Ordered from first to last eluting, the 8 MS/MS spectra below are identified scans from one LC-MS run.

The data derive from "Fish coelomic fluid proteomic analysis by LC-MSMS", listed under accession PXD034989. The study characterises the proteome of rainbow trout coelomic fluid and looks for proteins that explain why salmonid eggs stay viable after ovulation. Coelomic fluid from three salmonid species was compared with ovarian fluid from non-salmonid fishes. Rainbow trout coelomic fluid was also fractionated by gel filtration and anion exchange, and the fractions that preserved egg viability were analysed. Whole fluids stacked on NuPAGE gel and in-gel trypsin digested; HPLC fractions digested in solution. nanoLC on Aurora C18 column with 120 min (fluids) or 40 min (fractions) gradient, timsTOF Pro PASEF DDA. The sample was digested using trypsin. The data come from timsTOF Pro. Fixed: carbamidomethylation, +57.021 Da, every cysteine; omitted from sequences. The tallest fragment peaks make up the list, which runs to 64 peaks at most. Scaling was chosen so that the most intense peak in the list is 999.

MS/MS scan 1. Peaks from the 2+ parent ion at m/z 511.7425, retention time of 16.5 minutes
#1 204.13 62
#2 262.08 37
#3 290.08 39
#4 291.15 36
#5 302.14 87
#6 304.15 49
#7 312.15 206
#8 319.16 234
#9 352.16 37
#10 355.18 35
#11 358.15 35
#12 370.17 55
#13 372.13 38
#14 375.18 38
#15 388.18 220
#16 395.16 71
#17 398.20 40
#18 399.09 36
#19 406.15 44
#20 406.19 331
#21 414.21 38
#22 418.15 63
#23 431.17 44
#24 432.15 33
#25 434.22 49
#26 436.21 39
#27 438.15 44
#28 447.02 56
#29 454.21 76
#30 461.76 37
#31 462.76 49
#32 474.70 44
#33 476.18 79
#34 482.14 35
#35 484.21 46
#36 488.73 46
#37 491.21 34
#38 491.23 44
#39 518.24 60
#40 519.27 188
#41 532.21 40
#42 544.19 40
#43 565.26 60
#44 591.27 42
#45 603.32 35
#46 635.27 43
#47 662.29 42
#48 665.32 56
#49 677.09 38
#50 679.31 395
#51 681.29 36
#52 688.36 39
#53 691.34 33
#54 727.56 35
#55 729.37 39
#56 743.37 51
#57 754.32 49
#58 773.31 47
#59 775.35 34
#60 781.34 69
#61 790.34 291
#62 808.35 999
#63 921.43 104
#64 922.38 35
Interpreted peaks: [(204.13, "y2 +GK"), (319.16, "y3 +D"), (406.19, "y4 +S"), (519.27, "y5 +L"), (679.31, "y6 +C"), (808.35, "y7 +E"), (921.43, "y8 +I"), (302.14, "y3-NH3"), (388.18, "y4-H2O"), (790.34, "y7-H2O"), (262.08, "int EC-CO"), (290.08, "int EC"), (476.18, "int CLSD")]
Call: TIECLSDGK
Estimated probability: 99%
Protein match: Beta-2-glycoprotein 1 (A0A8C1P2E9)

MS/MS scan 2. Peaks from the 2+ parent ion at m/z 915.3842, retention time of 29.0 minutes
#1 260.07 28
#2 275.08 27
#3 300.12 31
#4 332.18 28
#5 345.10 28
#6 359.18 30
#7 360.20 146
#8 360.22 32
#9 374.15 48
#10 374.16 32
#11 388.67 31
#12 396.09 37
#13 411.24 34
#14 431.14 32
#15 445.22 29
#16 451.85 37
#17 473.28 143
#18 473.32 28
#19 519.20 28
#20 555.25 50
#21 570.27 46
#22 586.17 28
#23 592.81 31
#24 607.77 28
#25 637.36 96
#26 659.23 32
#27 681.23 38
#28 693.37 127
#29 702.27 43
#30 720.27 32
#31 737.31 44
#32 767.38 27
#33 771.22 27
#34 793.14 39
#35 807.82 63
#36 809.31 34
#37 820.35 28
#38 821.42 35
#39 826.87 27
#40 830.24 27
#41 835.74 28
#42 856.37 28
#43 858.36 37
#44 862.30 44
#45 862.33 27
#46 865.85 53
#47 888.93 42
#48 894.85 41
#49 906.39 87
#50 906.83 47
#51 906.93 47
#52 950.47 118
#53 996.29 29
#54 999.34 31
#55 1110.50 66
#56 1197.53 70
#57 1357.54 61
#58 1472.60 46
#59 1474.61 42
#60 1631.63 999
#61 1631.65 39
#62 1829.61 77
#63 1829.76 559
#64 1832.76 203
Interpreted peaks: [(360.20, "y3 +GQR"), (473.28, "y4 +L"), (693.37, "y6 +GY"), (821.42, "y7 +Q"), (950.47, "y8 +E"), (1110.50, "y9 +C"), (1197.53, "y10 +S"), (1357.54, "y11 +C"), (1631.63, "y14 +CGG"), (865.85, "y15^2+ +V"), (359.18, "b3 +VVC"), (720.27, "b7"), (807.82, "y14-NH3^2+"), (702.27, "b7-H2O"), (862.30, "b8-H2O"), (906.39, "precursor-H2O^2+"), (1829.76, "precursor"), (275.08, "int CGG"), (374.15, "int VCGG")]
Call: VVCGGCSCEQGYLGQR
Estimated probability: 99%
Protein match: Integrin beta (LOC113052881, A0A6P6KNT7)

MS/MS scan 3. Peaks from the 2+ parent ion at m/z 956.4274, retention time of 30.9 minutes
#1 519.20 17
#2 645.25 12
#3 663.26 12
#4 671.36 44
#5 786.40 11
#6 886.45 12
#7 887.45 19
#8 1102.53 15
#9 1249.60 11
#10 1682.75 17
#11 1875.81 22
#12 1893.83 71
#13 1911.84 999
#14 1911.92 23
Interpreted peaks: [(671.36, "y5"), (886.45, "y7 +TN"), (1102.53, "y9 +TD"), (1249.60, "y10 +F"), (1682.75, "y15"), (519.20, "b5"), (663.26, "b7 +GS"), (645.25, "b7-H2O"), (1911.84, "precursor")]
Call: TQSSDGSFTDTNPVYHR
Estimated probability: 90%
Protein match: Complement C4-B isoform X1 (c4b, A0A6P6R371)

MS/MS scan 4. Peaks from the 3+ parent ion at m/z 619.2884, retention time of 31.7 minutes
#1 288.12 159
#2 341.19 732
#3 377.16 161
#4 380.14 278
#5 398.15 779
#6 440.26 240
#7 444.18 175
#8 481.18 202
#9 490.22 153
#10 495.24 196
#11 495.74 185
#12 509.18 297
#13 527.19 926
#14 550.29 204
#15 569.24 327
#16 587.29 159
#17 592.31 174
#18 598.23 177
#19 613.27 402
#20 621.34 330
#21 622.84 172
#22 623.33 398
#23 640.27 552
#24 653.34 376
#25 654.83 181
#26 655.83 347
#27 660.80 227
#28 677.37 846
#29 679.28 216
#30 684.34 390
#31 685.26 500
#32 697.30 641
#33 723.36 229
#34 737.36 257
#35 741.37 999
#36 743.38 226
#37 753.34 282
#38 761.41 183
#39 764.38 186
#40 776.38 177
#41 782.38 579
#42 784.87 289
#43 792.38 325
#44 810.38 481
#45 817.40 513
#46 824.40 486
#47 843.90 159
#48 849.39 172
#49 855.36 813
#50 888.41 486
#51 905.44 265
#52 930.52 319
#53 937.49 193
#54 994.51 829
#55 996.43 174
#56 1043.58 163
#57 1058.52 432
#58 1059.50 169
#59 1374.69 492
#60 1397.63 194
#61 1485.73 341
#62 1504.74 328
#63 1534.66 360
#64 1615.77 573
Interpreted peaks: [(341.19, "y3 +HGK"), (440.26, "y4 +V"), (587.29, "y5 +M(ox)"), (684.34, "y6 +P"), (741.37, "y7 +G"), (888.41, "y8 +M(ox)"), (1058.52, "y10 +GI"), (654.83, "y12^2+ +HL"), (784.87, "y14^2+ +ME"), (849.39, "y15^2+ +E"), (288.12, "b3 +SAE"), (685.26, "b6 +MEH"), (855.36, "b8 +LG"), (677.37, "y7-CH4SO"), (824.40, "y8-CH4SO"), (937.49, "y9-CH4SO"), (994.51, "y10-CH4SO"), (380.14, "int MEH-H2O"), (398.15, "int MEH"), (527.19, "int EMEH")]
Call: SAEMEHLGIM(ox)GPM(ox)VHGK
Estimated probability: 99%
Protein match: ferroxidase (cp, A0A6P6J1W4)

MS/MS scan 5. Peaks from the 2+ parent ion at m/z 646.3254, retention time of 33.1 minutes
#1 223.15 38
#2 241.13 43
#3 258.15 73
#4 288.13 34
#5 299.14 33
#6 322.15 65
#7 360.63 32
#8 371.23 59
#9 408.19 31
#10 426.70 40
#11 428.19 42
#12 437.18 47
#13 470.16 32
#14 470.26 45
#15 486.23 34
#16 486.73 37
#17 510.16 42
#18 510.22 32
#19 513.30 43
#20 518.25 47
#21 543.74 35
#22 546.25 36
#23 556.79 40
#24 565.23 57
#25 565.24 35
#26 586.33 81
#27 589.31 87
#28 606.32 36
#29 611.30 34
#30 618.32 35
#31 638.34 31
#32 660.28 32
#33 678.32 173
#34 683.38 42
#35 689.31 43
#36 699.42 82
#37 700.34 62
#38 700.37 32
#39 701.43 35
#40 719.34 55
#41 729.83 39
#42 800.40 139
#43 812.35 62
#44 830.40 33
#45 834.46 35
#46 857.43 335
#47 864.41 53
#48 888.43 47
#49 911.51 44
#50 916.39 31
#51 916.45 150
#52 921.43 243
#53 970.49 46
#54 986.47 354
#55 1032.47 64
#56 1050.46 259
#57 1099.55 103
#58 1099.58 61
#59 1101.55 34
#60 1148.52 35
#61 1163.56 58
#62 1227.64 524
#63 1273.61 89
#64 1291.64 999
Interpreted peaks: [(322.15, "y2 +M(ox)R"), (437.18, "y3 +D"), (565.24, "y4 +Q"), (678.32, "y5 +L"), (864.41, "y6 +W"), (921.43, "y7 +G"), (1050.46, "y8 +E"), (1163.56, "y9 +L"), (371.23, "b3 +KLE"), (970.49, "b8"), (258.15, "y2-CH4SO"), (800.40, "y6-CH4SO"), (857.43, "y7-CH4SO"), (986.47, "y8-CH4SO"), (1032.47, "y8-H2O"), (1099.55, "y9-CH4SO"), (1291.64, "precursor")]
Call: KLEGWLQDM(ox)R
Estimated probability: 99%
Protein match: Antithrombin-III (LOC113064844, A0A6P6M6Q7)

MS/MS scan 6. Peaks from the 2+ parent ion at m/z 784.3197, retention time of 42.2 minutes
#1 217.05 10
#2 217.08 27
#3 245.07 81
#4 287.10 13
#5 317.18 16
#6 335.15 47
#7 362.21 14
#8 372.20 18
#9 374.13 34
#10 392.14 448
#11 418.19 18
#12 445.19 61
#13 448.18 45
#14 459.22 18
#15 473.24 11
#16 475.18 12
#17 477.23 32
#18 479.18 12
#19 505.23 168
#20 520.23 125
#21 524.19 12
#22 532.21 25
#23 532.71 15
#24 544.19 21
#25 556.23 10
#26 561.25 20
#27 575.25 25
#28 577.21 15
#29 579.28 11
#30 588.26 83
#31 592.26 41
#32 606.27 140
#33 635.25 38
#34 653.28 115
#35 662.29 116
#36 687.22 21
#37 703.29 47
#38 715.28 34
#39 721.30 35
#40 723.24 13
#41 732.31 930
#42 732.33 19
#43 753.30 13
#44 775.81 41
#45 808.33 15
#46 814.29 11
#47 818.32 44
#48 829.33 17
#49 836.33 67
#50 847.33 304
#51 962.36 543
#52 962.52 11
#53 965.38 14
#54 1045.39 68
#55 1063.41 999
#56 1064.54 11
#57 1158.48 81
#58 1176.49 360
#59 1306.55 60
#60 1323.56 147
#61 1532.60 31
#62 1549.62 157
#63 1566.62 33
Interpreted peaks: [(335.15, "y2 +CR"), (520.23, "y4 +AN"), (635.25, "y5 +D"), (732.31, "y6 +P"), (847.33, "y7 +D"), (962.36, "y8 +D"), (1063.41, "y9 +T"), (1176.49, "y10 +L"), (1323.56, "y11 +F"), (662.29, "y11^2+"), (245.07, "b2 +DE"), (392.14, "b3 +F"), (505.23, "b4 +L"), (606.27, "b5 +T"), (721.30, "b6 +D"), (836.33, "b7 +D"), (715.28, "y6-NH3"), (829.33, "y7-H2O"), (1045.39, "y9-H2O"), (1158.48, "y10-H2O"), (653.28, "y11-H2O^2+"), (374.13, "b3-H2O"), (588.26, "b5-H2O"), (703.29, "b6-H2O"), (818.32, "b7-H2O"), (217.08, "a2"), (477.23, "a4"), (808.33, "a7"), (445.19, "int LTDD")]
Call: DEFLTDDPDANCR
Estimated probability: 99%
Protein match: Integrin beta (LOC113045364, A0A6P6JQF9)

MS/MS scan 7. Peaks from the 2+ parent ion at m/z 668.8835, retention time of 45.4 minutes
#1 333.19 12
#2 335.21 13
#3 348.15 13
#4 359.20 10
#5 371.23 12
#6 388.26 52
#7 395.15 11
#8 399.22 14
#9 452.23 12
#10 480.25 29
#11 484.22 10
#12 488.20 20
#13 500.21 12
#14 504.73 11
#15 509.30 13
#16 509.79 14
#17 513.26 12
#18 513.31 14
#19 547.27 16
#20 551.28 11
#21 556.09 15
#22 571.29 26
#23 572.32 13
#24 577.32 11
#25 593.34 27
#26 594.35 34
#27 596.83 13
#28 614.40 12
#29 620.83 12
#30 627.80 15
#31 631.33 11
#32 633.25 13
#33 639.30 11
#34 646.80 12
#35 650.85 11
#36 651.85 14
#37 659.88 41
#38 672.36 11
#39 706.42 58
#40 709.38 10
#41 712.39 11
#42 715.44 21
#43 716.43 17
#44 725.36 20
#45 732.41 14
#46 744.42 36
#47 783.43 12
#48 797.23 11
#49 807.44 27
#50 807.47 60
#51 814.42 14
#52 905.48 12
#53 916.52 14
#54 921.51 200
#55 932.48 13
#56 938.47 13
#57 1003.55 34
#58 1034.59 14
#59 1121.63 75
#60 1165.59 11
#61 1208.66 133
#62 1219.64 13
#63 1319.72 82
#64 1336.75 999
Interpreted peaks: [(333.19, "y3 +TGR"), (480.25, "y4 +F"), (593.34, "y5 +I"), (706.42, "y6 +L"), (807.47, "y7 +T"), (921.51, "y8 +N"), (1034.59, "y9 +I"), (1121.63, "y10 +S"), (1208.66, "y11 +S"), (631.33, "b6"), (744.42, "b7 +L"), (399.22, "b4-NH3"), (513.26, "b5-NH3"), (716.43, "a7"), (659.88, "precursor-H2O^2+"), (1336.75, "precursor")]
Call: KSSINTLIFTGR
Estimated probability: 99%
Protein match: Antithrombin-III (LOC113064844, A0A6P6M6Q7)

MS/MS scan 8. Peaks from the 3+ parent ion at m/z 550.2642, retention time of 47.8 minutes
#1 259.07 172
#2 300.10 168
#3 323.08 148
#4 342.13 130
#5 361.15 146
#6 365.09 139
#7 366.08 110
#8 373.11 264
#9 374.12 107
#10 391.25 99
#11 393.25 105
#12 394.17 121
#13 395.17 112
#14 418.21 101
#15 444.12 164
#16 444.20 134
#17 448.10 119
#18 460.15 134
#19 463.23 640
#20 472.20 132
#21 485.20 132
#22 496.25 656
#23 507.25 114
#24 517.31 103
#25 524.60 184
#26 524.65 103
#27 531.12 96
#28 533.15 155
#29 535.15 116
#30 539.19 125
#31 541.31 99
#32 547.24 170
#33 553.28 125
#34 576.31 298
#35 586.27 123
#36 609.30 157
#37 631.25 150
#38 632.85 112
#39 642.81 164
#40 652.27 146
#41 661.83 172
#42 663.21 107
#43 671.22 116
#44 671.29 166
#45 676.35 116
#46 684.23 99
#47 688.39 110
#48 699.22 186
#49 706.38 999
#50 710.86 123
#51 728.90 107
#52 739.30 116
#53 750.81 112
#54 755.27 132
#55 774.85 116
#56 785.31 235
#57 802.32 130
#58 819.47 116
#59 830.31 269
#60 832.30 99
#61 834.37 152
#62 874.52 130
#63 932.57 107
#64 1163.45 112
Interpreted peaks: [(496.25, "y4"), (706.38, "y6 +PL"), (819.47, "y7 +L"), (932.57, "y8 +L"), (373.11, "b3 +CPD"), (533.15, "b4 +C"), (830.31, "b7 +PSL"), (688.39, "y6-H2O"), (699.22, "b6-H2O"), (802.32, "a7"), (460.15, "int DCPS"), (463.23, "int PLHD")]
Call: CPDCPSLLPLHDPK
Estimated probability: 90%